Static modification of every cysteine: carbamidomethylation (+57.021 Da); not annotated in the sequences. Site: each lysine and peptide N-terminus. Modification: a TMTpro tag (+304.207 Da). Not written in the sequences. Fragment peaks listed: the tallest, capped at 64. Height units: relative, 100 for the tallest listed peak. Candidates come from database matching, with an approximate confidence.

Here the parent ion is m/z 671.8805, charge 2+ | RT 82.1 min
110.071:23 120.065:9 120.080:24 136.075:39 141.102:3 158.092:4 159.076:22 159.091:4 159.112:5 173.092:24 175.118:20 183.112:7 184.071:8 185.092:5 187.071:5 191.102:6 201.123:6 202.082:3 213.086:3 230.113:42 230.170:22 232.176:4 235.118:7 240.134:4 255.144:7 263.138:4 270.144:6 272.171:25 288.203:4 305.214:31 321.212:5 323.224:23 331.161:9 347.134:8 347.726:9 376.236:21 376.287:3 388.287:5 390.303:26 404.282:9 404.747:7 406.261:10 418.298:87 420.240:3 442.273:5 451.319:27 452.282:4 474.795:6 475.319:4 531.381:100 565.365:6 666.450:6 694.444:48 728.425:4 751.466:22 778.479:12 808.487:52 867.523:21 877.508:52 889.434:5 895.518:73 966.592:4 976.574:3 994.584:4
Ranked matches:
#1 IIYGGSVTGAT (99%)
Elemental formula: C54[13C]7H100N12[15N]2O19 | Calculated monoisotopic mass: 1341.7465 Da | Error: -0.0 ppm | Cleavages seen: 9 of 10 | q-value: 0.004 | Source protein: Triosephosphate isomerase (Tpi1, P17751) | Neutral mass: 1341.746 Da
Explained peaks:
| m/z | ion |
|---|---|
| 120.065 | y1 |
| 136.075 | imm(Y) |
| 159.076 | int(TG) |
| 173.092 | y2-H2O |
| 183.112 | int(VT-H2O) |
| 184.071 | int(GGS-H2O) |
| 191.102 | y2 |
| 201.123 | int(VT) |
| 202.082 | int(GGS) |
| 230.113 | y3-H2O |
| 305.214 | cleaved tag |
| 331.161 | y4-H2O |
| 390.303 | a1 |
| 418.298 | b1 |
| 531.381 | b2 |
| 666.450 | a3 |
| 694.444 | b3 |
| 751.466 | b4 |
| 808.487 | b5 |
| 867.523 | a6 |
| 877.508 | b6-H2O |
| 895.518 | b6 |
| 966.592 | a7 |
| 976.574 | b7-H2O |
| 994.584 | b7 |

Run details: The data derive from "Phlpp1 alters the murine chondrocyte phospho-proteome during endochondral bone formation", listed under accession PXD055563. Organism of origin: Mus musculus. Protease: trypsin. Which instrument? Orbitrap Fusion Lumos.